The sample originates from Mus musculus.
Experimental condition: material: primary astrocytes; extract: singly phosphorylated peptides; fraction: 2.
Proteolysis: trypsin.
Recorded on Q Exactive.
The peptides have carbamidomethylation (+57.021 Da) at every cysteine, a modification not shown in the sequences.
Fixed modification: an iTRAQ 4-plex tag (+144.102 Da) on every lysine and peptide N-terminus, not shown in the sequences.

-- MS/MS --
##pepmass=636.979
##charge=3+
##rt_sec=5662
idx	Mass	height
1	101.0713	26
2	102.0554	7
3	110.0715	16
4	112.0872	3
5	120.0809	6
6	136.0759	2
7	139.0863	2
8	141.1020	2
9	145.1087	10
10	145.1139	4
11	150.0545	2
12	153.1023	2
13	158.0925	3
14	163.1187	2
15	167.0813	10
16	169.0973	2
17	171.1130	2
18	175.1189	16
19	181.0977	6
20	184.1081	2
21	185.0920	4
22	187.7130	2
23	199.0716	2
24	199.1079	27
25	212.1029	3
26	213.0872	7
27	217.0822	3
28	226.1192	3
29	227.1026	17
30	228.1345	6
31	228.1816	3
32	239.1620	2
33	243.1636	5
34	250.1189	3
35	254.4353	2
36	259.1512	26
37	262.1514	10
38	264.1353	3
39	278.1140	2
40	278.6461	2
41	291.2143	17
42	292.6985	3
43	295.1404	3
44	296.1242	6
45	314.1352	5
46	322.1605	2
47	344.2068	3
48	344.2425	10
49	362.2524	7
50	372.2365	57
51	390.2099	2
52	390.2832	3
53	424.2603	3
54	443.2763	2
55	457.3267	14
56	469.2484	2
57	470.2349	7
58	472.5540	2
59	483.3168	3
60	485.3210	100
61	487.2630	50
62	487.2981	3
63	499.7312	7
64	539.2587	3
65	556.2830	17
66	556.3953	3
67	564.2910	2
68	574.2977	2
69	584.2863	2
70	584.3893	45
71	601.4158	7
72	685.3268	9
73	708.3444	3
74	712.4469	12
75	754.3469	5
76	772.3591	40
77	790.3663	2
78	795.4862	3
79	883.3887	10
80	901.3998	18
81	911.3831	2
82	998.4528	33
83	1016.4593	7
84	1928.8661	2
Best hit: NILVQTPESES[Phospho]PQSR (almost certain, 98%)
Modifications: phosphorylation on S11; Chemical formula: C74[13C]3H130N22[15N]O31P; Matched intensity: 76%; Bonds covered: 9 of 14; Organism: Mus musculus; Precursor neutral mass: 1907.915 Da
Identified fragments: Q immonium (101.0713) | E immonium (102.0554) | R-17 immonium (112.0872) | cleaved tag (145.1087) | y_1-17 (158.0925) | int. TP-28 (171.1130) | y_1 (175.1189) | int. TP-18 (181.0977) | int. ES-18 (199.0716) | int. TP (199.1079) | int. ES (217.0822) | int. PQ (226.1192) | int. PE (227.1026) | int. VQ (228.1345) | b_1 (259.1512) | y_2 (262.1514) | y_5-98^2 (278.6461) | int. PES-18 (296.1242) | int. PES (314.1352) | a_2 (344.2425) | b_2 (372.2365) | y_3 (390.2099) | a_3 (457.3267) | y_4-18 (469.2484) | y_4-17 (470.2349) | b_3 (485.3210) | y_4 (487.2630) | y_9-98^2 (499.7312) | y_5-98 (556.2830) | a_4 (556.3953) | b_4 (584.3893) | y_6-98 (685.3268) | b_5 (712.4469) | y_7-98 (772.3591) | b_6-18 (795.4862) | y_8-98 (901.3998) | y_9-98 (998.4528)